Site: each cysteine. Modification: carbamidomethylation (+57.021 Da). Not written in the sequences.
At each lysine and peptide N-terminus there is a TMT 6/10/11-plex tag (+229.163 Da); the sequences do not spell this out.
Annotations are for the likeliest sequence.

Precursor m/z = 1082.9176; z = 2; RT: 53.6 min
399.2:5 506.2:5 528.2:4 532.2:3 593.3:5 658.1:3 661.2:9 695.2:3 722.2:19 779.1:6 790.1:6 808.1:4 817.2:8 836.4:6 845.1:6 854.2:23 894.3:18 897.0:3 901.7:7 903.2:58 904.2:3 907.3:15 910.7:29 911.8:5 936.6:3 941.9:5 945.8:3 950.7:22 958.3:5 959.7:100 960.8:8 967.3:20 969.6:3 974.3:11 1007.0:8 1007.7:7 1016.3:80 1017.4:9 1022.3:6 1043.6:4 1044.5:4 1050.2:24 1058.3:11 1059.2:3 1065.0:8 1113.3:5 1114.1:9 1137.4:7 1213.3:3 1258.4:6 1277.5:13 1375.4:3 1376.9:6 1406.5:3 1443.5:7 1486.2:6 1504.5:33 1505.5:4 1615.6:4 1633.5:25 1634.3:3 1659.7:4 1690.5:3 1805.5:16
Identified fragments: y5 at 532.2; y6 at 661.2; y7 at 790.1; y11 at 1258.4; y14 at 1443.5; b2 at 506.2; b3 at 593.3; b4 at 722.2; b6 at 836.4; b7 at 907.3; b8 at 1022.3; b9 at 1137.4; b11 at 1375.4; b12 at 1504.5; b13 at 1633.5; b15 at 1805.5; b11-H3PO4 at 1277.5; b12-H3PO4 at 1406.5; b13-H2O at 1615.6; b12 isotope at 1505.5; b13 isotope at 1634.3
Sequence: M[Oxidation]ESEGGADDS[Phospho]AEEGDLLD
Reliability: 99%
Modifications: oxidation on M1 and phosphorylation on S10
Molecular formula: C79[13C]4H131N19[15N]O43PS
Mass error: -1.6 ppm
Bonds covered: 11 of 17
Species: Homo sapiens
Observed mass: 2163.821 Da
Cleavage: one end was not made by the enzyme

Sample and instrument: The sample derives from Homo sapiens. Sample conditions: strain: HEK293T; material: cells; extract: phosphopeptide enrichment (Fe-NTA); fraction: 1. The digestion used trypsin. Peptides were fragmented with CID and the spectra were recorded on Orbitrap Fusion Lumos. The fragment scans are low resolution (about ±0.5 m/z).